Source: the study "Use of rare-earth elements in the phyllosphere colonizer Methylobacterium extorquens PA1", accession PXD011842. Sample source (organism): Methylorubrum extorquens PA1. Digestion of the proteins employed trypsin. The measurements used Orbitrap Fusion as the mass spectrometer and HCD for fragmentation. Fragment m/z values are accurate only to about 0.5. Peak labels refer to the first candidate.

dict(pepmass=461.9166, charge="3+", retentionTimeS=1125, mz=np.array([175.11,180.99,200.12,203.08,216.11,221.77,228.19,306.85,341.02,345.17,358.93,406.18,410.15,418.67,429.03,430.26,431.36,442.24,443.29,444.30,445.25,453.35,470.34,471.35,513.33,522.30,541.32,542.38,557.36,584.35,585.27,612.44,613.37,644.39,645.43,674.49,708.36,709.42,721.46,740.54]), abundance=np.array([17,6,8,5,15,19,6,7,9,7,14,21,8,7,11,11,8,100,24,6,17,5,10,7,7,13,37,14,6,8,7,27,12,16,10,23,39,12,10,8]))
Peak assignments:
- y1, 175.11
- y3, 345.17
- y4, 442.24
- y4++, 221.77
- y5, 557.36
- y6, 644.39
- y10++, 522.30
- b2, 228.19
- b4, 470.34
- b5, 541.32
- b6, 612.44
- b6++, 306.85
- b7, 740.54
- b4-NH3, 453.35
- a2, 200.12
- y4 13C, 443.29
- b5 13C, 542.38
- b6 13C, 613.37
Peptide: ARIEAAQSDPAVR (0.99)
Mods: none | Explained intensity: 56% | Bond coverage: 10 of 12 | Neutral mass: 1382.728 Da